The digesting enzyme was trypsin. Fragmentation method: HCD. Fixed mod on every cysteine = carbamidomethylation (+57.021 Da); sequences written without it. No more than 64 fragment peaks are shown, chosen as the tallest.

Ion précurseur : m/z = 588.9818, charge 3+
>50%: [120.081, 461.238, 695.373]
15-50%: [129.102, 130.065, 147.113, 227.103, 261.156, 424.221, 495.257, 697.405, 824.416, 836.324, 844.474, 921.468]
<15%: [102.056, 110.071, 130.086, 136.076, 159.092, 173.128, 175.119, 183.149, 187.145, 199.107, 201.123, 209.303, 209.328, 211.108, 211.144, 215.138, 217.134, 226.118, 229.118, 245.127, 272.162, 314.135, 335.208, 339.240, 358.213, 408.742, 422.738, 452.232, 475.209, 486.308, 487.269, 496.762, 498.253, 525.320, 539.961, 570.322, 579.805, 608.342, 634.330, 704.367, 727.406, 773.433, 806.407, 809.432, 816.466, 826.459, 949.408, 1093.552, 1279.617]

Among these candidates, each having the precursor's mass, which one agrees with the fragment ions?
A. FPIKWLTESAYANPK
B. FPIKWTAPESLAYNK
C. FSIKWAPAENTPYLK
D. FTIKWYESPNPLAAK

FPIKWTAPESLAYNK, labeled B. b and y ions matched in the spectrum: 8 for A, 18 for B, 2 for C and 2 for D.

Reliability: near certain, 99%
Ion assignments:
  147.113 y1
  261.156 y2
  424.221 y3
  495.257 y4
  608.342 y5
  695.373 y6
  824.416 y7
  921.468 y8
  461.238 y8²⁺
  1093.552 y10
  704.367 y12²⁺
  809.432 y14²⁺
  539.961 y14³⁺
  245.127 b2
  358.213 b3
  486.308 b4
  773.433 b6
  844.474 b7
  422.738 b7²⁺
  129.102 y1-H2O
  130.086 y1-NH3
  806.407 y7-H2O
  452.232 y8-H2O²⁺
  826.459 b7-H2O
  217.134 a2
  173.128 internal-SL-CO
  183.149 internal-PI-CO
  199.107 internal-PE-CO
  201.123 internal-SL
  211.144 internal-PI
  227.103 internal-PE
  272.162 internal-SLA
  314.135 internal-PES
  339.240 internal-PIK
  487.269 internal-KWTA
  498.253 internal-PESLA
  525.320 internal-PIKW
  697.405 internal-PIKWTA
  102.056 E immonium
  120.081 F immonium
  136.076 Y immonium
  159.092 W immonium